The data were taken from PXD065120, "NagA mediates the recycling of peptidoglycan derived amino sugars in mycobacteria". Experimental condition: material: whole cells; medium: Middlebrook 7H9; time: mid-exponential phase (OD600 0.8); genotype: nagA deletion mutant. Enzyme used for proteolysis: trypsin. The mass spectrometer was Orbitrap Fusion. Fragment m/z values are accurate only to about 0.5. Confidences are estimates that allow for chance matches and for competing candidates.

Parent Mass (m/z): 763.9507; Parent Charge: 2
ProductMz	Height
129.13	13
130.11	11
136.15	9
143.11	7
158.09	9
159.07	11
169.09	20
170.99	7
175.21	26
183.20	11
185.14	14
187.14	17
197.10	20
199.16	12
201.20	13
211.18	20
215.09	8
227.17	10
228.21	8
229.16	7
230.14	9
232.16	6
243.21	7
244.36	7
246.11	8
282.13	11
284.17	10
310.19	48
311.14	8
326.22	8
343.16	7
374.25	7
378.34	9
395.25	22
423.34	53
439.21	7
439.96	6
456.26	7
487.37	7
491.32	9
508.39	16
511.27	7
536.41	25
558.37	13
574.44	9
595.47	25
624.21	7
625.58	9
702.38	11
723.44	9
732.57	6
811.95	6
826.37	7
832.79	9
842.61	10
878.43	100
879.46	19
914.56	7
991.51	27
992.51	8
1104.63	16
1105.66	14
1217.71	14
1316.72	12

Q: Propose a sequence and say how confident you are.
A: LPVLLLPADTFATR (secure)

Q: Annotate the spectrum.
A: y8 (878.43), b4 (423.34), b3 (310.19), y9 (991.51), y1 (175.21), b5 (536.41), y5 (595.47), a4 (395.25), b2 (211.18), y8+i (879.46), a5 (508.39), y10 (1104.63), y11 (1217.71), y10+i (1105.66), y12 (1316.72), a3 (282.13), a2 (183.20), y1-NH3 (158.09), y9+i (992.51), y9-H2O²⁺ (487.37), b9-H2O (914.56), y8²⁺ (439.96)

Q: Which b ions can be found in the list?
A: b2, b3, b4 and b5.

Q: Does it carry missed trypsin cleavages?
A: None present.

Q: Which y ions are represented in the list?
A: y1, y5, y8, y9, y10, y11 and y12.

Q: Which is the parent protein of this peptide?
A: acetolactate synthase (MSMEI_4545, I7GDW7), residues 134 to 147.